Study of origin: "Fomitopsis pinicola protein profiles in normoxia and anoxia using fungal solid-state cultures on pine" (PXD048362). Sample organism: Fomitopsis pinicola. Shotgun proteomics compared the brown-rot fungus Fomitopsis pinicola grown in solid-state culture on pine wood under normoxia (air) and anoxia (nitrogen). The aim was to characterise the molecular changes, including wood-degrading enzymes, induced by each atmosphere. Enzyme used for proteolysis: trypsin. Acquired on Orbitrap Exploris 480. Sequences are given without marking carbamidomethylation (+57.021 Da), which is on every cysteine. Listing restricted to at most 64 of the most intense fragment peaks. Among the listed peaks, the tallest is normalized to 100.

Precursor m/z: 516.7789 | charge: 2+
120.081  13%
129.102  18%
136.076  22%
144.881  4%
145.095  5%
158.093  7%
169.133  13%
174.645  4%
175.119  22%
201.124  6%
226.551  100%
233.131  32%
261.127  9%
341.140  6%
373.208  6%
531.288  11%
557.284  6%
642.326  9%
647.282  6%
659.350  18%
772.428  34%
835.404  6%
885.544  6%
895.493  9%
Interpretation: M(+15.99)LLQLNER (99%)
Molecular formula: C43H77N13O14S; Mass error: -0.1 ppm; Intensity explained: 38%; Bonds covered: 4 of 7; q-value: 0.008; Residues whose order the peaks leave open: M1-L2, L5-E7
Assigned peaks:
120.081  13% <?>
129.102  18% <?>
136.076  22% <?>
144.881  4% <?>
145.095  5% <?>
158.093  7% <y1-NH3>
169.133  13% <?>
174.645  4% <?>
175.119  22% <y1>
201.124  6% <?>
226.551  100% <?>
233.131  32% <a2>
261.127  9% <b2>
341.140  6% <?>
373.208  6% <?>
531.288  11% <y4>
557.284  6% <?>
642.326  9% <y5-NH3>
647.282  6% <?>
659.350  18% <y5>
772.428  34% <y6>
835.404  6% <?>
885.544  6% <?>
895.493  9% <?>